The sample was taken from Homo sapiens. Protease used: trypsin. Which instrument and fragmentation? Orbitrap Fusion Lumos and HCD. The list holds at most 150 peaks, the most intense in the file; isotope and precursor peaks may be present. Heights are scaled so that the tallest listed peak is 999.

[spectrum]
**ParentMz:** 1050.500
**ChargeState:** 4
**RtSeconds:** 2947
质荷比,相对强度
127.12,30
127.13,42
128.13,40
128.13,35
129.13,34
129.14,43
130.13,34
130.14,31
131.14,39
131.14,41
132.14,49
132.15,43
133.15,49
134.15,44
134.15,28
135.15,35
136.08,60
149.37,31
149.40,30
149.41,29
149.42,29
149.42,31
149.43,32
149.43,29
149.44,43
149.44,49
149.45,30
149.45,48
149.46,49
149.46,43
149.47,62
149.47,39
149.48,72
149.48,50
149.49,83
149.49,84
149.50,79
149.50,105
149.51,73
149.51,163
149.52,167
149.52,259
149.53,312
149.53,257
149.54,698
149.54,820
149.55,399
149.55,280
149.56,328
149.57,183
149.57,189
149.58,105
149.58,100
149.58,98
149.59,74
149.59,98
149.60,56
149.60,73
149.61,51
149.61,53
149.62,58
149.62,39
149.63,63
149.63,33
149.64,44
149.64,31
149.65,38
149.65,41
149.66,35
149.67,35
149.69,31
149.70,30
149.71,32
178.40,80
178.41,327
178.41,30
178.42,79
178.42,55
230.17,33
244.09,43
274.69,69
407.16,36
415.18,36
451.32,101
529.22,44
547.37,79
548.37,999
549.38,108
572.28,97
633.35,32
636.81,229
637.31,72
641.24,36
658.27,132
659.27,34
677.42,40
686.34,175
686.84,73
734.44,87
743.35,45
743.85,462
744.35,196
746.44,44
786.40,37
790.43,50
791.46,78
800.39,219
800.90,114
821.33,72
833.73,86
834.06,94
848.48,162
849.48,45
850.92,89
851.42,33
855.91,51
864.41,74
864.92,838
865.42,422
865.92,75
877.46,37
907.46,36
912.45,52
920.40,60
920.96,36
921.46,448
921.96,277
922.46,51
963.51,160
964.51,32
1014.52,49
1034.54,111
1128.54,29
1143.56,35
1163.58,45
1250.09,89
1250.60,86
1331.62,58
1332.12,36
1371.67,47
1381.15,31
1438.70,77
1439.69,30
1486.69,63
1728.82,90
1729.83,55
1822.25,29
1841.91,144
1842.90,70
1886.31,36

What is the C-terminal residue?
Lysine, K.

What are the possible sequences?
1) (+304.21)-QEVESHEEVDLELPSTENEYVSTSEADGGGEPK(+304.21) 99%

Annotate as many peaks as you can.
127.12: tag reporter; 127.13: tag reporter; 128.13: tag reporter; 128.13: tag reporter; 129.13: tag reporter; 129.14: tag reporter; 130.13: tag reporter; 130.14: tag reporter; 131.14: tag reporter; 131.14: tag reporter; 132.14: tag reporter; 132.15: tag reporter; 133.15: tag reporter; 134.15: tag reporter; 134.15: tag reporter; 135.15: tag reporter; 136.08: Y immonium; 244.09: EN internal; 274.69: y2++; 407.16: NEY internal; 415.18: PSTE internal; 451.32: y1; 529.22: PSTEN internal; 548.37: y2; 549.38: y2 isotope; 572.28: b7++; 636.81: b8++; 637.31: b8++ isotope; 658.27: PSTENE internal; 659.27: PSTENE internal isotope; 677.42: y3; 686.34: b9++; 686.84: b9++ isotope; 734.44: y4; 743.85: b10++; 744.35: b10++ isotope; 790.43: b4; 791.46: y5; 800.39: b11++; 800.90: b11++ isotope; 848.48: y6; 849.48: y6 isotope; 850.92: y14++; 851.42: y14++ isotope; 855.91: b12-H2O++; 864.92: b12++; 865.42: b12++ isotope; 865.92: b12++ 2nd isotope; 877.46: b5; 912.45: b13-H2O++; 921.46: b13++; 921.96: b13++ isotope; 922.46: b13++ 2nd isotope; 963.51: y7; 964.51: y7 isotope; 1014.52: b6; 1034.54: y8; 1128.54: b17++; 1143.56: b7; 1163.58: y9; 1250.09: b19++; 1331.62: b20++; 1332.12: b20++ isotope; 1371.67: b9; 1381.15: b21++; 1438.70: y12; 1439.69: y12 isotope; 1486.69: b10; 1728.82: b12; 1729.83: b12 isotope; 1841.91: b13; 1842.90: b13 isotope

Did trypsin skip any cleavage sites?
None.

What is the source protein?
WW domain-binding protein 4 (WBP4, O75554), residues 302 to 334.